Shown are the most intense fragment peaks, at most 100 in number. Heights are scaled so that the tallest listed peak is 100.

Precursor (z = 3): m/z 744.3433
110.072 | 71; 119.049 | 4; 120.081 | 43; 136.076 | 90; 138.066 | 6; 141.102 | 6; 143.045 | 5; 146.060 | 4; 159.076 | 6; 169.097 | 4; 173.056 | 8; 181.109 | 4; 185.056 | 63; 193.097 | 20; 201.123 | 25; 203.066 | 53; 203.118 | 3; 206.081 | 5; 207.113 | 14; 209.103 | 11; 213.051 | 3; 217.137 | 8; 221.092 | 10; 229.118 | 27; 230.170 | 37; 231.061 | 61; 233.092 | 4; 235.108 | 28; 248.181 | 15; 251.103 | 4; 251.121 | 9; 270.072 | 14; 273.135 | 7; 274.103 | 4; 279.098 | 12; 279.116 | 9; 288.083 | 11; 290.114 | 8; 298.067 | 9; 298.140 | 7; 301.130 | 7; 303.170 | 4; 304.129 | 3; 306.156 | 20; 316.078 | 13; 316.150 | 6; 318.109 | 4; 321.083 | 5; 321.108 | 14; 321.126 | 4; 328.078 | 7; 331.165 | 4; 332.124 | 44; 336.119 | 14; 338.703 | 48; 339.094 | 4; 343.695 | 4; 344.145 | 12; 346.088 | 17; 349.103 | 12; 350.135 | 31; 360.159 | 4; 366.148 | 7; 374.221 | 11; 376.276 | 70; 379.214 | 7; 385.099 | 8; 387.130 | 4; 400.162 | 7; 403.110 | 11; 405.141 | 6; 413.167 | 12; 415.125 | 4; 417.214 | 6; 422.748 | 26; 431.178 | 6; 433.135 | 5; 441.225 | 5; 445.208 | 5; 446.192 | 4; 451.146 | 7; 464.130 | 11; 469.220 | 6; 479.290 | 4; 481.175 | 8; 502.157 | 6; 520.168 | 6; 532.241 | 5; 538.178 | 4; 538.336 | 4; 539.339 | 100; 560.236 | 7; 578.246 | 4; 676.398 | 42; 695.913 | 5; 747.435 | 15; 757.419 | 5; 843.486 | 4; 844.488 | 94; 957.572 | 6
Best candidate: DDDGYDLDSFMIPAHYK[+229.1629]
Confidence: 0.99
Modifications: a TMT 6/10/11-plex tag on K17; Theoretical neutral mass: 2230.0091 Da; Error: -0.5 ppm; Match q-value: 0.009; From protein: Hypoxanthine phosphoribosyltransferase (PF3D7_1012400, Q8IJS1); Position in protein: 21-37; Precursor neutral mass: 2230.008 Da; Residues whose order the peaks leave open: Y5-M11
Interpreted peaks:
H immonium	110.072
F immonium	120.081
Y immonium	136.076
internal PA-CO	141.102
internal PA	169.097
internal DG	173.056
internal AH-CO	181.109
internal GY-CO	193.097
internal DL-CO	201.123
a2	203.066
internal SF-CO	207.113
internal AH	209.103
b2-H2O	213.051
internal GY	221.092
internal DL	229.118
whole tag	230.170
b2	231.061
internal SF	235.108
internal YD-CO	251.103
internal FM-CO	251.121
internal HY-CO	273.135
internal YD	279.098
internal FM	279.116
internal DDG	288.083
internal LDS-H2O	298.140
internal HY	301.130
internal PAH	306.156
internal LDS	316.150
b3-H2O	328.078
internal DSF-H2O	332.124
internal DGY	336.119
y3^2	338.703
internal DLD	344.145
b3	346.088
internal DSF	350.135
internal SFM	366.148
y4^2	374.221
y1	376.276
b4-H2O	385.099
b4	403.110
y5^2	422.748
internal DLDS	431.178
internal DDGY	451.146
internal PAHY	469.220
y6^2	479.290
internal DSFM	481.175
y2	539.339
y3	676.398
y4	747.435
y5	844.488
y6	957.572

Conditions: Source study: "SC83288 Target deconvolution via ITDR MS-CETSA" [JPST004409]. Sample species: Plasmodium falciparum. Conditions of this sample: run type: fraction series; material: live cells; treatment: SC83288 dose series and vehicle (DMSO); thermal challenge temperature: 37 °C; TMT channels: 10-point SC83288 concentration range and DMSO; fraction: 8. Proteolysis was carried out with trypsin. Tandem mass spectra were obtained on Q Exactive by means of HCD fragmentation.